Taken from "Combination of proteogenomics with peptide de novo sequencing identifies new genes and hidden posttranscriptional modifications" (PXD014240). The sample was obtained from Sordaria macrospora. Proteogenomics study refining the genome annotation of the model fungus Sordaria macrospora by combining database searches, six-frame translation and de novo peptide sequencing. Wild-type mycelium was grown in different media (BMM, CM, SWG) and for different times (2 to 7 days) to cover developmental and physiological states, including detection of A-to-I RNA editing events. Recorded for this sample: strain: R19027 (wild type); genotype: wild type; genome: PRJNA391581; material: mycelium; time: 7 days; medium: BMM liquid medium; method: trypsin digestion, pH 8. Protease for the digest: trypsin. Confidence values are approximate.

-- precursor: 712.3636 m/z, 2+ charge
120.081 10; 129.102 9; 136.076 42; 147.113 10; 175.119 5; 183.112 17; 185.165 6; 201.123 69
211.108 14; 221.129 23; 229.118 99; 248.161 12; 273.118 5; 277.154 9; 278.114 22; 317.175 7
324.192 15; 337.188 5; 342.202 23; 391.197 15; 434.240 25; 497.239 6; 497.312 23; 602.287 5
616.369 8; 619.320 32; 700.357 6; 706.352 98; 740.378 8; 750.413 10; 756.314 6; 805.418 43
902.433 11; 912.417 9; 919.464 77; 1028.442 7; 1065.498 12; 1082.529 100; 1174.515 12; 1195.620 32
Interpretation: EVIYNVSGQWTK
How sure: secure
Modifications: none
Protein match: Oxysterol-binding protein (SMACR_04218, A0A8S8ZQZ7)
Taxon: Sordaria macrospora
Measured neutral mass: 1422.713 Da
Order not fixed by the main ion series: E1-V2, N5-V6, G8-Q9
Ion assignments:
147.113  y1+
248.161  y2+
434.240  y3+
706.352  y6+
919.464  y8+
1082.529  y9+
1195.620  y10+
229.118  b2+
342.202  b3+
805.418  b7+
129.102  y1-H2O+
902.433  y8-NH3+
1065.498  y9-NH3+
211.108  b2-H2O+
324.192  b3-H2O+
602.287  b5-NH3+
201.123  a2+
273.118  int SGQ
277.154  int IY
278.114  int YN
391.197  int IYN
136.076  imm. Y